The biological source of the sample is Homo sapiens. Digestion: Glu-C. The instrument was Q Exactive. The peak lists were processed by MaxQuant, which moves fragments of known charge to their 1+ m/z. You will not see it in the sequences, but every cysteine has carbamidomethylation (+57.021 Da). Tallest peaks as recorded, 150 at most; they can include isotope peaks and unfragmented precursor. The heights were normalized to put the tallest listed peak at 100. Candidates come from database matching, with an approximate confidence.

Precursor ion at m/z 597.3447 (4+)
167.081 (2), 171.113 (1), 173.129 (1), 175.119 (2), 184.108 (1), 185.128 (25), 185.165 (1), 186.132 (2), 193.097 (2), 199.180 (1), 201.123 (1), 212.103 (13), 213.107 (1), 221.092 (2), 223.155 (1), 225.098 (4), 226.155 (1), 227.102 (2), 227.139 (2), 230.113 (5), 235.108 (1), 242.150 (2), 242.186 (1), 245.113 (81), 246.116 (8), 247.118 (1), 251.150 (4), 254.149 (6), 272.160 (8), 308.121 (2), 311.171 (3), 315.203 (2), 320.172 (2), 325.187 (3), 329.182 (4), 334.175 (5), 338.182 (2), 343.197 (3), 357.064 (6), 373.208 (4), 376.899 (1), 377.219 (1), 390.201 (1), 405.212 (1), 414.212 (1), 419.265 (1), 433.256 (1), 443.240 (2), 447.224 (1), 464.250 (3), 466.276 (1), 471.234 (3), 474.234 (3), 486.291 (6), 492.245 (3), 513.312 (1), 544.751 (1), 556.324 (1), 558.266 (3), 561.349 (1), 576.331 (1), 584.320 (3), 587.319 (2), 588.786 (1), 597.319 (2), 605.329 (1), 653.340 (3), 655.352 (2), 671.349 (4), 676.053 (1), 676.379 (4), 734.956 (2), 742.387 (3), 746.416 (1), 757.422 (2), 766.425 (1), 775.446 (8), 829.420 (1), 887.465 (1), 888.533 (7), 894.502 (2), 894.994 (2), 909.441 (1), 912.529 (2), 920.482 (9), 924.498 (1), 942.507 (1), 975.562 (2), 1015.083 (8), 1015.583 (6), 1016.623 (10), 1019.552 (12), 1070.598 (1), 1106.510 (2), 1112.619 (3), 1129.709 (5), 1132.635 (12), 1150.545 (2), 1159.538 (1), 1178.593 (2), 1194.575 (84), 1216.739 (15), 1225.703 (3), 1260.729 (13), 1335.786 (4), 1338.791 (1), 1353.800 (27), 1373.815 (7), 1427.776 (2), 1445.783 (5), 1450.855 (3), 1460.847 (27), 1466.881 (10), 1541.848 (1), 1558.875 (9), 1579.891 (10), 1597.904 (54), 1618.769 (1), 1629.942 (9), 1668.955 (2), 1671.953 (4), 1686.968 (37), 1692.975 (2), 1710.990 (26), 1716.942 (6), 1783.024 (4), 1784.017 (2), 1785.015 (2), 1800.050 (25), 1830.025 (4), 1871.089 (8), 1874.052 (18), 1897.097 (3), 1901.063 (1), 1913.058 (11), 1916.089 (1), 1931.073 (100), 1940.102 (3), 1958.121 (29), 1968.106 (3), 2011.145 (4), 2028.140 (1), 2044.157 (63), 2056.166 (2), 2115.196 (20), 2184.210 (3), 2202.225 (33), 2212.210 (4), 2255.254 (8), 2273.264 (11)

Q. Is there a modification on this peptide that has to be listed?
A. Modifications to report: none.

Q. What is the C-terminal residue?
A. Glutamate, i.e. E.

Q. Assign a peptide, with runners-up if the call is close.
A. IASALGYLHSIKIVYRDLKPE
Posterior probability: 0.99
Alternatives: none

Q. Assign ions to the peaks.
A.
| m/z | ion |
|---|---|
| 171.11 | LG internal |
| 173.13 | SI-CO internal |
| 185.13 | b2 |
| 186.13 | b2 isotope |
| 193.10 | GY-CO internal |
| 201.12 | SI internal |
| 212.10 | ASA-H2O internal |
| 213.11 | ASA-H2O internal isotope |
| 221.09 | GY internal |
| 223.16 | LH-CO internal |
| 225.10 | HS internal |
| 226.16 | KP internal |
| 227.10 | y2-H2O |
| 230.11 | ASA internal |
| 242.15 | ALG internal |
| 242.19 | IK internal |
| 245.11 | y2 |
| 246.12 | y2 isotope |
| 247.12 | y2 2nd isotope |
| 251.15 | LH internal |
| 254.15 | b3-H2O |
| 272.16 | b3 |
| 315.20 | a4 |
| 320.17 | YR internal |
| 325.19 | b4-H2O |
| 329.18 | SALG internal |
| 334.18 | LGY internal |
| 338.18 | LHS internal |
| 343.20 | b4 |
| 373.21 | y3 |
| 405.21 | ALGY internal |
| 414.21 | YLH internal |
| 466.28 | HSIK internal |
| 471.23 | GYLH internal |
| 486.29 | y4 |
| 513.31 | RDLK internal |
| 757.42 | y6 |
| 920.48 | y7 |
| 1019.55 | y8 |
| 1132.64 | y9 |
| 1260.73 | y10 |
| 1373.82 | y11 |
| 1460.85 | y12 |
| 1466.88 | b14 |
| 1579.89 | y13-H2O |
| 1597.90 | y13 |
| 1629.94 | b15 |
| 1692.98 | y14-H2O |
| 1710.99 | y14 |
| 1874.05 | y15 |
| 1901.06 | b17 |
| 1913.06 | y16-H2O |
| 1931.07 | y16 |
| 2044.16 | y17 |
| 2115.20 | y18 |
| 2184.21 | y19-H2O |
| 2202.23 | y19 |
| 2255.25 | y20-H2O |
| 2273.26 | y20 |

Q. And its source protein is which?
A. Serine/threonine-protein kinase Sgk3 (SGK3, Q96BR1), residues 270 to 290.

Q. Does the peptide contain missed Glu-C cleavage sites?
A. Count: 0.

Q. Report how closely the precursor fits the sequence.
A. With a calculated m/z of 597.3428, the error comes to +3.2 ppm.